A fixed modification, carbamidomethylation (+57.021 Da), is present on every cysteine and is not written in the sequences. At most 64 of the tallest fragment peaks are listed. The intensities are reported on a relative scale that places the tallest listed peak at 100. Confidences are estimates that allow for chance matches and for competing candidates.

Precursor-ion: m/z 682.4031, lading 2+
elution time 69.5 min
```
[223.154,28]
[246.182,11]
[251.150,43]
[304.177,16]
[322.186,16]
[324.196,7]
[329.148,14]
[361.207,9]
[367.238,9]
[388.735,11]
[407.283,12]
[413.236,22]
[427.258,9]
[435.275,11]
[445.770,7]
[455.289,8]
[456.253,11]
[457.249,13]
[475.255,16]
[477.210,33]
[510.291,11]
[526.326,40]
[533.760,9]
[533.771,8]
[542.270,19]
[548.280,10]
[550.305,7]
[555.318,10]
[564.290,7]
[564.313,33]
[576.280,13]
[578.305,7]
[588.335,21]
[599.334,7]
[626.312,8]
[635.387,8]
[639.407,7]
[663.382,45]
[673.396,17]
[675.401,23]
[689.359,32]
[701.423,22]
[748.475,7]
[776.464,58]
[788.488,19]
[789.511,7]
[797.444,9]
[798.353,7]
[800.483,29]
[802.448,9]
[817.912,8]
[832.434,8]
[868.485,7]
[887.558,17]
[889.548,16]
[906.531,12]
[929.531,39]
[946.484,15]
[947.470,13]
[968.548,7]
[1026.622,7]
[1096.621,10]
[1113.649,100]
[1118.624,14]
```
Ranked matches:
1. HIALEVILNDVK - high, 95%
Modified residues: none
Formula: C62H106N16O18
Calculated monoisotopic mass: 1362.7871 Da
Backbone bonds with an ion: 9 of 11
Precursor neutral mass: 1362.792 Da
Stretches of unproven order: H1-I2, V11-K12
Ions assigned: y2 (246.182), y3 (361.207), y4 (475.255), y5 (588.335), y6 (701.423), y7 (800.483), y8 (929.531), y10 (1113.649), b2 (251.150), b3 (322.186), b4 (435.275), b5 (564.313), b6 (663.382), b7 (776.464), b7 2+ (388.735), b8 (889.548), b10 (1118.624), y4-H2O (457.249), y10-NH3 (1096.621), b3-H2O (304.177), a2 (223.154), a6 (635.387), a7 (748.475), precursor-H2O 2+ (673.396), internal NDV (329.148), internal IALE (427.258), internal LEVI (455.289)

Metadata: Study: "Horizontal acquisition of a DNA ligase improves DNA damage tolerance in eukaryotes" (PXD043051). Biological source: Adineta vaga. Conditions of this sample: material: whole animal soluble protein extract. Digested with trypsin. Recorded on timsTOF Pro.